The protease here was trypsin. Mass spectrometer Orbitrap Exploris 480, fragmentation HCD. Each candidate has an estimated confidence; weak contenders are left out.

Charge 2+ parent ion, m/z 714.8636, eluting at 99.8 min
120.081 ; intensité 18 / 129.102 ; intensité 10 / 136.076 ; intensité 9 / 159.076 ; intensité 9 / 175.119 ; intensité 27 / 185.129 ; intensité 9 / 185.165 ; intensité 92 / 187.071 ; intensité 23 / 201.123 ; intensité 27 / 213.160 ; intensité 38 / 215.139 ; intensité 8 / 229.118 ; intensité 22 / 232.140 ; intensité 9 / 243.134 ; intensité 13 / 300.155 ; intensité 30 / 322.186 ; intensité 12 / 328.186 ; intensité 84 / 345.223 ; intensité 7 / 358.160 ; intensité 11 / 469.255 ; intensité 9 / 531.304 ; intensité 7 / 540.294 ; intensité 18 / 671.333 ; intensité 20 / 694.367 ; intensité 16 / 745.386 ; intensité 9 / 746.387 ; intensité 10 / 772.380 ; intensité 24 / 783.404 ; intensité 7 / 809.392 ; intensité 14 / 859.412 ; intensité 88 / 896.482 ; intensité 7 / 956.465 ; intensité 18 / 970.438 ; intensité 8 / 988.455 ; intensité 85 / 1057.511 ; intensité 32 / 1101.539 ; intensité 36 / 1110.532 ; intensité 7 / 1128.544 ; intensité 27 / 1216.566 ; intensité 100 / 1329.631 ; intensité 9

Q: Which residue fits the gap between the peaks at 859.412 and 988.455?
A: The spacing comes out at 129.043. That corresponds to glutamate (E), residue mass 129.043.

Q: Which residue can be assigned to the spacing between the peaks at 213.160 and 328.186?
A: Measured gap 115.026 versus residue mass 115.027: a match to aspartate (D).

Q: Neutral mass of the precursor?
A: 1427.713 Da, found by subtracting 1.00728 from the m/z and multiplying the difference by 2.

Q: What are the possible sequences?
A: VLDLESTMAFFR
Match confidence: 0.99

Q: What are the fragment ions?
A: immonium F 120.081, y1 175.119, a2 185.165, internal LD-CO 201.123, b2 213.160, internal LE-CO 215.139, internal LD 229.118, internal LE 243.134, y2 322.186, b3 328.186, internal DLE 358.160, y3 469.255, y4 540.294, y5 671.333, y6 772.380, y7 859.412, y8-H2O 970.438, y8 988.455, y9 1101.539, y10 1216.566

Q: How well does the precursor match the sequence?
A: Error in ppm: +0.5 (calculated m/z 714.8632).